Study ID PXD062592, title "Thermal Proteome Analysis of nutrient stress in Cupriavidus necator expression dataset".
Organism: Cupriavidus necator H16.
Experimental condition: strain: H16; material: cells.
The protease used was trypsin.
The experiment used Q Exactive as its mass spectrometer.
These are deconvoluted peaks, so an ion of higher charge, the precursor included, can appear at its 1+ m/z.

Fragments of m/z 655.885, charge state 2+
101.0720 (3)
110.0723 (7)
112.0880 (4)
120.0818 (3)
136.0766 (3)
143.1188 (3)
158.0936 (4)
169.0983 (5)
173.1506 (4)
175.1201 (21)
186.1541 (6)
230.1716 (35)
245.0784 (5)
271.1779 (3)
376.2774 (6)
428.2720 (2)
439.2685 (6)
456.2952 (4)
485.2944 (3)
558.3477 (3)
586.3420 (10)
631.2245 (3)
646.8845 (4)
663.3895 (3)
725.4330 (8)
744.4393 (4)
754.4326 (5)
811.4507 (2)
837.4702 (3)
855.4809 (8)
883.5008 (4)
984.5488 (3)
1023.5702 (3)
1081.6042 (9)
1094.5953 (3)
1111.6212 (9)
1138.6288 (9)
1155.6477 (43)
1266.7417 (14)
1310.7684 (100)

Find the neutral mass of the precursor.
1309.755 Da, which is the difference m/z − 1.00728 multiplied by 2.

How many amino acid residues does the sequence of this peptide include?
Number of residues: 11.

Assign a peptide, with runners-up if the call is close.
[TMT6plex]-PTGTPATPALR
Reliability: 99%
Lower-ranked matches: none close

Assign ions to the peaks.
112.0880  imm. R-NH3
158.0936  y1-NH3
175.1201  y1
230.1716  intact tag
271.1779  y2-NH3
428.2720  b2
439.2685  y4-NH3
456.2952  y4
485.2944  b3
558.3477  a4
586.3420  b4
646.8845  p-H2O²⁺
725.4330  y7
754.4326  b6
837.4702  b7-H2O
855.4809  b7
883.5008  y9
984.5488  y10
1023.5702  b9
1310.7684  p

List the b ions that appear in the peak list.
b2, b3, b4, b6, b7 and b9.

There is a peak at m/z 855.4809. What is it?
The peak at m/z 855.4809 is b7: the first 7 residues (PTGTPAT), charge 1+.

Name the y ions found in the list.
y1, y4, y7, y9 and y10.

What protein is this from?
Ribosomal RNA small subunit methyltransferase H (rsmH, Q0K6L6), residues 3 to 13.